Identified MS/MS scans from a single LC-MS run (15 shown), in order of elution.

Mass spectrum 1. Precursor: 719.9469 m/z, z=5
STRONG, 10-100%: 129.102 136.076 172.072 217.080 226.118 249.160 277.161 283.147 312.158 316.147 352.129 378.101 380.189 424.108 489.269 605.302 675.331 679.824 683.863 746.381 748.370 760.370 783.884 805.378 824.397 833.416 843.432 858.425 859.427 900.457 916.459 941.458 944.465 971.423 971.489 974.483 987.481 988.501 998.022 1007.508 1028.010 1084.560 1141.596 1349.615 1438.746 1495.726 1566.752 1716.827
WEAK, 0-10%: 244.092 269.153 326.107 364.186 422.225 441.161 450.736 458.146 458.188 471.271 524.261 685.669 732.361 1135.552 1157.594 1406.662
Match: YFMLYFQGDPGPQGTKGDAVGPQGLAGPAGEEGKR (probable)
Elemental formula: C160H239N43O50S
Peak identities:
971.489 → y10
900.457 → y9
136.076 → immonium Y
675.331 → y6
843.432 → y8
746.381 → y7
226.118 → AGP internal
1141.596 → y12
489.269 → y4
998.022 → y21++
283.147 → a2
683.863 → y14++
1716.827 → y34++
1084.560 → y11
422.225 → y8++
244.092 → GDA internal
450.736 → y9++
471.271 → y4-H2O

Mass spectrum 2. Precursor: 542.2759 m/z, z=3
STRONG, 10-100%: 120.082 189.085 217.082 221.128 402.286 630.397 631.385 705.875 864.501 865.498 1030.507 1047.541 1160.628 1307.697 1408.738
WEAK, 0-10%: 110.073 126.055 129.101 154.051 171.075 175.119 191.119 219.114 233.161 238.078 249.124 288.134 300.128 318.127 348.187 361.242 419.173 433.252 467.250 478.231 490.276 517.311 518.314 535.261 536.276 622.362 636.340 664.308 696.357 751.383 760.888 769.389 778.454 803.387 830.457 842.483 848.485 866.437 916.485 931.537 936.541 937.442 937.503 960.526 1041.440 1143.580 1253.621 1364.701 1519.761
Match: SETFINLREVC[Carbamidomethyl]TR (confident)
Elemental formula: C68H113N21O23S
Peak identities:
1408.738 → y11
1160.628 → y9
120.082 → immonium F
217.082 → b2
1307.697 → y10
189.085 → a2
1047.541 → y8
1030.507 → y8-NH3
221.128 → TF-CO internal
1519.761 → y12-H2O
664.308 → y5
535.261 → y4
249.124 → TF internal
803.387 → y6-NH3
1143.580 → y9-NH3
419.173 → y3-NH3
467.250 → y7++
318.127 → b3
696.357 → y11-NH3++
536.276 → p-H2O+++
769.389 → y12++
175.119 → y1
760.888 → y12-NH3++

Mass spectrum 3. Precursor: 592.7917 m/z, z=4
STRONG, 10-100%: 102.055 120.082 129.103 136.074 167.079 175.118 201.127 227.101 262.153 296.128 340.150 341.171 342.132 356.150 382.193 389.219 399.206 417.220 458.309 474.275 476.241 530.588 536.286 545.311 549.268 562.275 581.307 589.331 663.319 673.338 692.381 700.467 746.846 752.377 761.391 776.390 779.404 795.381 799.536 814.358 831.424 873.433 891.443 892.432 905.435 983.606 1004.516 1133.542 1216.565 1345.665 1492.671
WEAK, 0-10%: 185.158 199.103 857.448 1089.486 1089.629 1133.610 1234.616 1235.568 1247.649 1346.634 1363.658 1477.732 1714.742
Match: KPGVYFSPEETELDLTYHSR (confident)
Elemental formula: C107H158N26O35
Peak identities:
663.319 → y5
779.404 → b7
891.443 → y7
562.275 → y4
692.381 → b6
1004.516 → y8
776.390 → y6
399.206 → y3
227.101 → PE internal
545.311 → b5
761.391 → b7-H2O
795.381 → y13++
120.082 → immonium F
262.153 → y2
530.588 → y13+++
136.074 → immonium Y
873.433 → y7-H2O
175.118 → y1
746.846 → y12++
102.055 → immonium E
1133.542 → y9
1492.671 → y12
1345.665 → y11-H2O
1234.616 → y10
1346.634 → b12-H2O
1363.658 → y11
1477.732 → b13

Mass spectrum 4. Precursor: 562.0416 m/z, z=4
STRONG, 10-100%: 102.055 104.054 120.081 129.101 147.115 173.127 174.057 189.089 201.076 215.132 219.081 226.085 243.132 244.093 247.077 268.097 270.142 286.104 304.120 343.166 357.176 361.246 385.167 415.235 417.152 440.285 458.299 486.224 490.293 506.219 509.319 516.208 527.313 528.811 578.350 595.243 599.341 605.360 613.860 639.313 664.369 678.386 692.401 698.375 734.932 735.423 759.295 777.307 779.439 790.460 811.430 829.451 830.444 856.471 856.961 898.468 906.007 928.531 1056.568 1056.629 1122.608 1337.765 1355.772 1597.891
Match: MDSTVNEIEAVKVHSFPTLK (confident)
Elemental formula: C99H161N25O32S
Peak identities:
829.451 → y7
678.386 → y12++
458.299 → y4
856.471 → y15++
928.531 → y8
692.401 → y6
1056.629 → y9
104.054 → immonium M
906.007 → y16++
247.077 → b2
1337.765 → y12-H2O
613.860 → y11++
734.932 → y13++
777.307 → b7
528.811 → y9++
219.081 → a2
1355.772 → y12
417.152 → b4-H2O
120.081 → immonium F
147.115 → y1
357.176 → NEI internal
1597.891 → y14
578.350 → y10++
605.360 → y5
244.093 → NE internal
811.430 → y7-H2O
102.055 → immonium E
486.224 → NEIE internal
415.235 → y7++
440.285 → y4-H2O
516.208 → b5-H2O
189.089 → ST internal
226.085 → NE-H2O internal
790.460 → y14-H2O++
361.246 → y3
759.295 → b7-H2O
490.293 → y13+++

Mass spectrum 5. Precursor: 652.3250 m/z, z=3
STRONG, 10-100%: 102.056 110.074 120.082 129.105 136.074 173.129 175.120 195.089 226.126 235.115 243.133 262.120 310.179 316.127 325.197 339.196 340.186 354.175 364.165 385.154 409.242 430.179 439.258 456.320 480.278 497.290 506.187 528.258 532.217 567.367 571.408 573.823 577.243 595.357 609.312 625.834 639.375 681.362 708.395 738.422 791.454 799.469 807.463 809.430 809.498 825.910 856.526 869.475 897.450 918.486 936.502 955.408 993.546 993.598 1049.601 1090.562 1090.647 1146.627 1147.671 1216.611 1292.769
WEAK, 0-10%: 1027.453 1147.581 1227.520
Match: [Gln->pyro-Glu]-QGFNFQC[Carbamidomethyl]PHGEVLVAIR (confident)
Elemental formula: C88H131N25O24S
Peak identities:
856.526 → y8
497.290 → y9++
1090.647 → y10
681.362 → y12-NH3++
120.082 → immonium F
430.179 → b4
577.243 → b5
316.127 → b3
625.834 → y11++
993.598 → y9
110.074 → immonium H
102.056 → immonium E
175.120 → y1

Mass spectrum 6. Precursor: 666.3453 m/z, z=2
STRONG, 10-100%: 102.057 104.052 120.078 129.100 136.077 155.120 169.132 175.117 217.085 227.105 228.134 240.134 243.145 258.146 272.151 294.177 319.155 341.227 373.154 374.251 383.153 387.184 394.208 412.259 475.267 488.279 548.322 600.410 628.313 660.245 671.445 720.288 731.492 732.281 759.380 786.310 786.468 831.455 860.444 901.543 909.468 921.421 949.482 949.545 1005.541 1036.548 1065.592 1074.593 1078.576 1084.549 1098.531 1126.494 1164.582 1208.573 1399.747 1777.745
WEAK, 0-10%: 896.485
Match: [Gln->pyro-Glu]-QAAEYDALLNIK (probable)
Elemental formula: C60H94N14O20
Peak identities:
671.445 → y6
600.410 → y5
786.468 → y7
732.281 → b7
136.077 → immonium Y
475.267 → y8++
949.545 → y8
383.153 → b4
1078.576 → y9

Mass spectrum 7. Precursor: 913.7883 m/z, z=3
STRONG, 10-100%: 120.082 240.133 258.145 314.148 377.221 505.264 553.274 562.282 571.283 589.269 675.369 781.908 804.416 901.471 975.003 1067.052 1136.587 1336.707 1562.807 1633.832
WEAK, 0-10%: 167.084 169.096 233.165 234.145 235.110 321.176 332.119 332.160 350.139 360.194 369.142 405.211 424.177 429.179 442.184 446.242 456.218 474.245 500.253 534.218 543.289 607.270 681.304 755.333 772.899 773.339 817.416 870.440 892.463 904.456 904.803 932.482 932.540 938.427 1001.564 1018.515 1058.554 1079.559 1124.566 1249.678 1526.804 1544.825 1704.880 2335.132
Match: GSLFSDPSFPAAPESLGFKELGPSSSK (confident)
Elemental formula: C124H187N29O41
Peak identities:
1562.807 → y15
1067.052 → y21++
901.471 → y18++
240.133 → b3-H2O
781.908 → y15++
1136.587 → y11
258.145 → b3
314.148 → PSF-H2O internal
562.282 → y6
120.082 → immonium F
675.369 → y7
571.283 → PSFPAA internal
804.416 → y8
589.269 → b6-H2O
1633.832 → y16
975.003 → y19++
1336.707 → y13
505.264 → y5
377.221 → a4
2335.132 → y23
1124.566 → y22++
607.270 → b6
405.211 → b4
892.463 → y18-H2O++
1544.825 → y15-H2O
321.176 → y3
332.160 → PSF internal
169.096 → PA internal
817.416 → y16++
500.253 → PSFPA internal
1058.554 → y21-NH3++
1079.559 → y10
1249.678 → y12
1704.880 → y17
773.339 → b8-H2O
234.145 → y2
1018.515 → y20++
938.427 → b9
772.899 → y15-H2O++

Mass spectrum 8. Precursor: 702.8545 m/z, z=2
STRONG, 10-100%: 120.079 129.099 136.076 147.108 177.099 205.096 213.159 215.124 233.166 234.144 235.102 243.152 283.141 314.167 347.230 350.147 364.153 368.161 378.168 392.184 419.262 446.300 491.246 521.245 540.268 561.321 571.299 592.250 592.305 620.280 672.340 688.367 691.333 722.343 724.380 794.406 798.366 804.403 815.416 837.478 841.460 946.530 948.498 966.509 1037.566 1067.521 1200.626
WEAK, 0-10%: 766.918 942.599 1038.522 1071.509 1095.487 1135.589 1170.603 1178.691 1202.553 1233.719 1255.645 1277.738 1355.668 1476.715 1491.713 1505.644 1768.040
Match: GFYAELYDVISK (confident)
Elemental formula: C67H97N13O20
Peak identities:
966.509 → y8
136.076 → immonium Y
724.380 → y6
837.478 → y7
1037.566 → y9
1200.626 → y10
347.230 → y3
561.321 → y5
120.079 → immonium F
446.300 → y4
364.153 → YAE internal
378.168 → YDV internal
205.096 → b2
234.144 → y2
368.161 → b3
213.159 → VI internal
350.147 → b3-H2O
948.498 → y8-H2O
392.184 → LYD internal
592.305 → y10-NH3++

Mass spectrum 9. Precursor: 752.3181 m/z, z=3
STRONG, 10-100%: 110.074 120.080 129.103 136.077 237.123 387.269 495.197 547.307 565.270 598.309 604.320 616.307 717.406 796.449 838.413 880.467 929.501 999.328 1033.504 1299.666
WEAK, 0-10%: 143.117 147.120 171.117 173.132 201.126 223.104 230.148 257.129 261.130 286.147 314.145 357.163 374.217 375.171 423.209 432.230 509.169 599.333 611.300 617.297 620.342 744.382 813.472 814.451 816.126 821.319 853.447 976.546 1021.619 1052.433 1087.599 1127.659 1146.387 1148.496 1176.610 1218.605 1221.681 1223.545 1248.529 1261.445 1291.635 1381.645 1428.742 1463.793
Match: YSDESGNMDFDNYIGC[Carbamidomethyl]LVR (probable)
Elemental formula: C95H139N25O35S2
Peak identities:
604.320 → y5
717.406 → y6
136.077 → immonium Y
120.080 → immonium F
880.467 → y7
999.328 → b9
547.307 → y4
387.269 → y3
223.104 → a2
432.230 → y7-NH3++
509.169 → MDFD internal
1146.387 → b10
1261.445 → b11

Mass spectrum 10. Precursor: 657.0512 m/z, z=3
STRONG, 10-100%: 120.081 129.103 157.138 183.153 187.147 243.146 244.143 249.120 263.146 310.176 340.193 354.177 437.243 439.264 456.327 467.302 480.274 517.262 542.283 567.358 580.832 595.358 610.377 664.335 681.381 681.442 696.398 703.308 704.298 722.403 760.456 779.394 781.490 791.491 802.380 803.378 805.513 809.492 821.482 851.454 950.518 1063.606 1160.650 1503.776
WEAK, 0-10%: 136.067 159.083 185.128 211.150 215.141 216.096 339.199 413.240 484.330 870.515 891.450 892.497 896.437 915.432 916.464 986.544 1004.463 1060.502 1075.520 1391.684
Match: TLKLPGAQPLEVLEAVYK (confident)
Elemental formula: C92H153N21O26
Peak identities:
1160.650 → y10
809.492 → b8
950.518 → y8
722.403 → y6
310.176 → y2
821.482 → y7
129.103 → y1-H2O
187.147 → a2
1063.606 → y9
354.177 → PGAQ internal
580.832 → y10++
681.442 → b7
456.327 → b4
791.491 → b8-H2O
681.381 → PLEVLE internal
781.490 → a8
480.274 → y4
413.240 → VLEA internal
215.141 → b2

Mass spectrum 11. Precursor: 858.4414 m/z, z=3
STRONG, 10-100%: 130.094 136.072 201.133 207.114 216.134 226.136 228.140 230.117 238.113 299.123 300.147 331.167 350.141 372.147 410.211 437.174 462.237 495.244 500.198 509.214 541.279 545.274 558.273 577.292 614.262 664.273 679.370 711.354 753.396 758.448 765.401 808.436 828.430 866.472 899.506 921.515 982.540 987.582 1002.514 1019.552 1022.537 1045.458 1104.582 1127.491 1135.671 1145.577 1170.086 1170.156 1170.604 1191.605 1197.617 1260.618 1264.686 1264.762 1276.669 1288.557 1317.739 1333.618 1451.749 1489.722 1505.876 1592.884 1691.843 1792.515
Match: SFDSVDTAASSLKELGVLTYGIGSR (probable)
Elemental formula: C112H181N29O40
Peak identities:
753.396 → y7
1019.552 → y20++
866.472 → y8
207.114 → a2
350.141 → b3
1264.686 → y12
1170.086 → y23++
1505.876 → y14
437.174 → b4
230.117 → AAS internal
1191.605 → b24-NH3++
1592.884 → y15

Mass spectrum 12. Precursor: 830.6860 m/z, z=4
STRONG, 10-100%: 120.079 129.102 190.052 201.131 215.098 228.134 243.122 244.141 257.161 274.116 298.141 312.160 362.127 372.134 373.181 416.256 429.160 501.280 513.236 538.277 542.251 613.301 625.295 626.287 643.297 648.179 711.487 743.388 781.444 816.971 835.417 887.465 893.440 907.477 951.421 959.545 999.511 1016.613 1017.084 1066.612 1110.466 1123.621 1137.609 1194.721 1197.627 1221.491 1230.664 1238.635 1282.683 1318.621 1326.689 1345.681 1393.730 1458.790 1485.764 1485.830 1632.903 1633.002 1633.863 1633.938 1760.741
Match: [Acetyl]-AEEGITAGGVM[Oxidation]DVNTALPEVLKTALIHDGLAR (probable)
Elemental formula: C143H239N39O49S
Peak identities:
429.160 → b4
1066.612 → y10
625.295 → b6-H2O
416.256 → y4
1123.621 → y21++
959.545 → y18++
372.134 → b3
781.444 → y7
542.251 → b5
643.297 → b6
816.971 → y15++
1326.689 → b26++

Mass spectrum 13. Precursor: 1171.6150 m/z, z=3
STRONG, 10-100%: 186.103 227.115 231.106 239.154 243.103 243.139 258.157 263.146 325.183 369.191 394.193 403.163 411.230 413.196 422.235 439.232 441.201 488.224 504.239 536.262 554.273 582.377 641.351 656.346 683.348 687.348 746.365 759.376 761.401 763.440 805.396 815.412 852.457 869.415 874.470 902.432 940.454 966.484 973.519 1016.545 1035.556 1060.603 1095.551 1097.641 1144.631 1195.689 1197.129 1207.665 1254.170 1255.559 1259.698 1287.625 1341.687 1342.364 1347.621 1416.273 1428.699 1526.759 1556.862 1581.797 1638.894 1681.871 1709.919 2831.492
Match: [Gln->pyro-Glu]-QSEILQPVQNPNLPYVAPISGGLREGMAFYLK (probable)
Elemental formula: C161H250N40O46S
Peak identities:
441.201 → b4
1638.894 → y15
1416.273 → y26++
1197.129 → y22++
439.232 → PVQN internal
554.273 → b5
2831.492 → y26
536.262 → b5-H2O
940.454 → y8-H2O
1254.170 → y23++
1709.919 → y16
761.401 → b7-H2O
1341.687 → y12

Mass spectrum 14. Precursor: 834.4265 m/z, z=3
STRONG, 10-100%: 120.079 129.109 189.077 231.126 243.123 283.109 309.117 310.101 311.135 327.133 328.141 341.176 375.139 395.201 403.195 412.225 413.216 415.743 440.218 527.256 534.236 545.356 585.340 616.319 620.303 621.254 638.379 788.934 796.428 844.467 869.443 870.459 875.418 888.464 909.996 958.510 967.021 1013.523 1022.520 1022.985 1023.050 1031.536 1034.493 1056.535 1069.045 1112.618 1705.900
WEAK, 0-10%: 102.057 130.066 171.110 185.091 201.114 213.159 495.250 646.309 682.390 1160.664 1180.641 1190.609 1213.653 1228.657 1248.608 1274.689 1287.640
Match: [Gln->pyro-Glu]-QTNLENLEQAFTVAERELGVTR (probable)
Elemental formula: C107H173N31O38
Peak identities:
327.133 → b3
1031.536 → y18++
967.021 → y17++
440.218 → b4
788.934 → y14++
1705.900 → y15
909.996 → y16++
309.117 → b3-H2O
120.079 → immonium F
412.225 → a4
1112.618 → y10-NH3
958.510 → y17-NH3++
102.057 → immonium E
185.091 → a2
1213.653 → y11-NH3

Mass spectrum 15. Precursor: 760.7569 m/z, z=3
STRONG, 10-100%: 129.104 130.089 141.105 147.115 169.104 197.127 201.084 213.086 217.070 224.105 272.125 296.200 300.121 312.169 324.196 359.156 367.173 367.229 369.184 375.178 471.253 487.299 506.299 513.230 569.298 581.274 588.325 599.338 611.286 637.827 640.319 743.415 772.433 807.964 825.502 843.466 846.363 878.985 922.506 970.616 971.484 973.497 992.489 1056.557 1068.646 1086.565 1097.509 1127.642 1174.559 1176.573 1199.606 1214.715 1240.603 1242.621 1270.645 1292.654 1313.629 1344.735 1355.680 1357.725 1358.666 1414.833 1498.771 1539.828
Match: [Gln->pyro-Glu]-QVLLSAAEAAEMILRVDNIIK (probable)
Elemental formula: C101H174N26O31S
Peak identities:
922.506 → y17++
324.196 → b3
878.985 → y16++
807.964 → y14++
129.104 → y1-H2O
147.115 → y1
296.200 → a3
272.125 → AAE internal
359.156 → SAAE internal
743.415 → y13++
843.466 → y15++
130.089 → y1-NH3
506.299 → b5-H2O
970.616 → y8
1214.715 → y10
1292.654 → b13-H2O
1414.833 → y12

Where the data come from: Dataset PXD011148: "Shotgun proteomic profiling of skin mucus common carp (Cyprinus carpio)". Species: Cyprinus carpio. The study examines how common carp skin mucus proteins change after exposure to the ciliate parasite Ichthyophthirius multifiliis. Fish were exposed by cohabitation with naturally infected gourami, and their skin mucus was sampled at 1 and 9 days post-exposure, alongside non-exposed controls (3 fish per group). Conditions of this sample: material: skin mucus; treatment: non-exposed control; group: non-exposed control. Protein digestion was performed with trypsin. Acquisition was done on TripleTOF 5600.